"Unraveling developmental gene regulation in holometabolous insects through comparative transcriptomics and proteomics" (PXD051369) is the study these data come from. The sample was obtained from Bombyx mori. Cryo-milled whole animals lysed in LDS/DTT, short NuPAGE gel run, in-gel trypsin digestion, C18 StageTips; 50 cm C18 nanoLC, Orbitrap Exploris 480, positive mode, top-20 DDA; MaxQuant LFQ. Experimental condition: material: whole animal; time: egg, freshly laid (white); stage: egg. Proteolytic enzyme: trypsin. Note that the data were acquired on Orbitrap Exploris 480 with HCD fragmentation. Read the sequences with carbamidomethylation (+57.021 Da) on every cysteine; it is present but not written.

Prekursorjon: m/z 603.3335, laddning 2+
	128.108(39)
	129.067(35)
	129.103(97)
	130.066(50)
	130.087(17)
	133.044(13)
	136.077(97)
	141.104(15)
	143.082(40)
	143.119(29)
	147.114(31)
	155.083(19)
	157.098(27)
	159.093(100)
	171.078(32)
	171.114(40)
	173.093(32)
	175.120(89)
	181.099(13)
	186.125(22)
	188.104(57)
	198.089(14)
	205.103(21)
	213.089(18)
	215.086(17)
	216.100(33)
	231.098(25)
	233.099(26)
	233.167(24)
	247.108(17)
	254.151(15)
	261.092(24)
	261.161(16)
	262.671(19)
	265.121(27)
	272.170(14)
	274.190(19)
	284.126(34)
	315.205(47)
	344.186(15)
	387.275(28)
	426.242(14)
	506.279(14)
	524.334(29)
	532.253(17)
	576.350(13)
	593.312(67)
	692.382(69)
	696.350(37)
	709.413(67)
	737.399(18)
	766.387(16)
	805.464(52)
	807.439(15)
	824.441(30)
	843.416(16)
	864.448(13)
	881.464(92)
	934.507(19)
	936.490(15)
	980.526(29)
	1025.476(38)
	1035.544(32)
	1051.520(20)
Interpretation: VATELVSSMLR
Confidence: secure
Calculated mass: 1204.6486 Da
Share of listed intensity explained: 20%
Bonds covered: 7 of 10
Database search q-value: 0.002
Neutral mass: 1204.652 Da
Residues the ladder does not order: V1-A2, S8-L10
Matched peaks: 143.119 (a2), 171.114 (b2), 175.120 (y1), 254.151 (b3-H2O), 344.186 (int. TEL), 506.279 (y4), 593.312 (y5), 692.382 (y6), 805.464 (y7), 934.507 (y8)